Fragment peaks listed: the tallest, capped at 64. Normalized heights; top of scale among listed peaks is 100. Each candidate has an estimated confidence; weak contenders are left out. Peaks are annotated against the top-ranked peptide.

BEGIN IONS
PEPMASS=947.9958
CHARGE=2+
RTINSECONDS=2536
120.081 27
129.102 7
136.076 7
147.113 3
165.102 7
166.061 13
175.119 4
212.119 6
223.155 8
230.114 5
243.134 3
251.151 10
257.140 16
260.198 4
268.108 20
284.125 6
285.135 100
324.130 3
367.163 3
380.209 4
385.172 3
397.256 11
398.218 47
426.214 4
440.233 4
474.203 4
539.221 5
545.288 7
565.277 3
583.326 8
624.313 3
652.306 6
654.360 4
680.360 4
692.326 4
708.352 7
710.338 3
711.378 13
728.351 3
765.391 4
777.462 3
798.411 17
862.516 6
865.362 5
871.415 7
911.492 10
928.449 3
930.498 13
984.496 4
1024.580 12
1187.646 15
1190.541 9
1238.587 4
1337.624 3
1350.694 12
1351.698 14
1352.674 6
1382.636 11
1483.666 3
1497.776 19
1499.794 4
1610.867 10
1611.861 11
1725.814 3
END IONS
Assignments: y1 +K = 147.113 | y2 +L = 260.198 | y3 +H = 397.256 | y5 +GE = 583.326 | y6 +A = 654.360 | y7 +G = 711.378 | y8 +S = 798.411 | y9 +L = 911.492 | y10 +L = 1024.580 | y11 +Y = 1187.646 | y12 +Y = 1350.694 | y13 +F = 1497.776 | y14 +I = 1610.867 | b2 +FH = 285.135 | b3 +I = 398.218 | b4 +F = 545.288 | b5 +Y = 708.352 | b6 +Y = 871.415 | b7 +L = 984.496 | y1-H2O = 129.102 | b3-H2O = 380.209 | b12-H2O = 1351.698 | a2 = 257.140 | a5 = 680.360 | internal HI-CO = 223.155 | internal HI = 251.151 | internal GEH = 324.130 | internal FYY = 474.203 | imm. F = 120.081 | imm. Y = 136.076 | y14+i = 1611.861
Sequences that fit:
1. FHIFYYLLSGAGEHLK: 0.99
PTMs: none | Chemical formula: C93H131N21O22 | Theoretical neutral mass: 1893.9778 Da | Precursor mass error: -0.4 ppm | Explained intensity: 70% | Bonds covered: 13 of 15 | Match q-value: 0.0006 | Protein match: Myosin-9 (MYH9, P35579) | Residues: 274-289 | Taxon: Homo sapiens | Precursor neutral mass: 1893.977 Da | Peptide ends: one end was not made by the enzyme

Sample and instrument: Species of origin: Homo sapiens. The sample: strain: MDA-MB-468; material: cell lysate; extract: anti-Flag immunopurification, on-bead digest. Enzyme: trypsin. The instrument was Q Exactive Plus, and the fragmentation method was HCD.